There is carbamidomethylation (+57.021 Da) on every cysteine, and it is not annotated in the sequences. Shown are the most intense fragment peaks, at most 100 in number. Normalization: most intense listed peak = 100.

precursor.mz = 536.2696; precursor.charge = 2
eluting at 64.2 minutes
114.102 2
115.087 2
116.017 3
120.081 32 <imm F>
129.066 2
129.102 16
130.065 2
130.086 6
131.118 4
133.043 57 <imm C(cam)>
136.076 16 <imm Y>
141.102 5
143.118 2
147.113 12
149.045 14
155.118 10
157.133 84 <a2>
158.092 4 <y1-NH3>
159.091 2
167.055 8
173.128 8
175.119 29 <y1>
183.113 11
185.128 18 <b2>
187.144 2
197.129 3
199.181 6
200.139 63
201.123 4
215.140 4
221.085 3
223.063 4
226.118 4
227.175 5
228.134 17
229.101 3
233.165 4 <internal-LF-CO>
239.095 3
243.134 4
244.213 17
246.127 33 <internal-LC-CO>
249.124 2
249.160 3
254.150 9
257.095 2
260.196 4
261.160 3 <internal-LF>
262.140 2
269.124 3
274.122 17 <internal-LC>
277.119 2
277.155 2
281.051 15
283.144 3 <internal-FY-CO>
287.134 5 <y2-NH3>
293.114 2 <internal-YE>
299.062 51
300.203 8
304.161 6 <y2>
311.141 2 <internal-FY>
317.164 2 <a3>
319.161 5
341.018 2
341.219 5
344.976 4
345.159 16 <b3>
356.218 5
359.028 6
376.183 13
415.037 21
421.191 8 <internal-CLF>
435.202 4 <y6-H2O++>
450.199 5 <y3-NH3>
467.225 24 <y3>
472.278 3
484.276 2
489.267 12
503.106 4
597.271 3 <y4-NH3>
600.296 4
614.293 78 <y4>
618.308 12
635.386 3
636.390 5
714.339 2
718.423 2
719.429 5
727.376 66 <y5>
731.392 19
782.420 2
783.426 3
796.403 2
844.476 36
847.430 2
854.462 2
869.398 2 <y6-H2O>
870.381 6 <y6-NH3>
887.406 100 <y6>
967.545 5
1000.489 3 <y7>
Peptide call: ALCLFYER
Probability correct: 99%
Close rivals: none
Mods: only the fixed ones; Molecular formula: C49H74N12O13S; Monoisotopic mass: 1070.5219 Da; Bond coverage: 7 of 7; Precursor neutral mass: 1070.525 Da; Order not shown by the fragments: none
Probable co-eluting peptide: NILLEIGGDK [z=2] - y1 147.113, b2 228.134, y2 262.140, y3 319.161, b3 341.219, y4 376.183, y5 489.267, y6 618.308, y7 731.392, y8 844.476

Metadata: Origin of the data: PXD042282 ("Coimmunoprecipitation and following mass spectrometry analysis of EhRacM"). The sample was obtained from Entamoeba histolytica HM-1:IMSS. Sample conditions: strain: HM-1:IMSS; material: trophozoites; genotype: empty vector (pEhEx-HA mock); treatment: DSP crosslinking; medium: BIS medium; extract: anti-HA co-immunoprecipitation eluate. The proteins had been digested by trypsin. The peptides were measured on Orbitrap Fusion Lumos.